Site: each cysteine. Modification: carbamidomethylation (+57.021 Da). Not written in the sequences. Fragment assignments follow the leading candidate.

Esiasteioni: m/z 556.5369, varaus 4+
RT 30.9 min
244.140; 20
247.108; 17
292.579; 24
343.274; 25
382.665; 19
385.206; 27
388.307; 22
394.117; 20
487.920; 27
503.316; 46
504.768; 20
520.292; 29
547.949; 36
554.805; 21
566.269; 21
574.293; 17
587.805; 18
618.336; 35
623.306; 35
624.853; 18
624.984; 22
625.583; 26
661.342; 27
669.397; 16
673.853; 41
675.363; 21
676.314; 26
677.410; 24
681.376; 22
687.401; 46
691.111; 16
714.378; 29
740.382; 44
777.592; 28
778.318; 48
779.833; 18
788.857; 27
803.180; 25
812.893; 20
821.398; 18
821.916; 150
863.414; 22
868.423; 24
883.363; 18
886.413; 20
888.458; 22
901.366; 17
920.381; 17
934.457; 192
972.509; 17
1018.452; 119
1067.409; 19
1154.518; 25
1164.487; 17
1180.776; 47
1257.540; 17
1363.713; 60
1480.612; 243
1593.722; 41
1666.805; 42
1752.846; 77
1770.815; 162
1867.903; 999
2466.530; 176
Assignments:
| m/z | ion |
|---|---|
| 1867.903 | y15 |
| 934.457 | y15^2+ |
| 1752.846 | y14-H2O |
| 1363.713 | y11 |
| 687.401 | y6 |
| 503.316 | y4 |
| 673.853 | y11-NH3^2+ |
| 547.949 | y13^3+ |
| 623.306 | y15^3+ |
| 812.893 | y13-NH3^2+ |
| 821.398 | y13^2+ |
| 1257.540 | b10-NH3 |
| 669.397 | y6-H2O |
Likeliest peptide: EILPEYDEERVYPSDIKK
ID confidence: 90%
Mods: none | Elemental formula: C100H155N23O34 | Precursor error: +3.5 ppm | Matched intensity: 45% | Bond coverage: 5 of 17 | Order taken from the database: E1-L3, P4-E5, Y6-D7, E8-Y12, P13-S14, D15-K18

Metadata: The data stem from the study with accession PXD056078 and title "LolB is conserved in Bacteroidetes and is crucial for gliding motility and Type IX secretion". The sample was prepared from Flavobacterium johnsoniae. Digested with trypsin. Spectra were acquired on timsTOF Pro.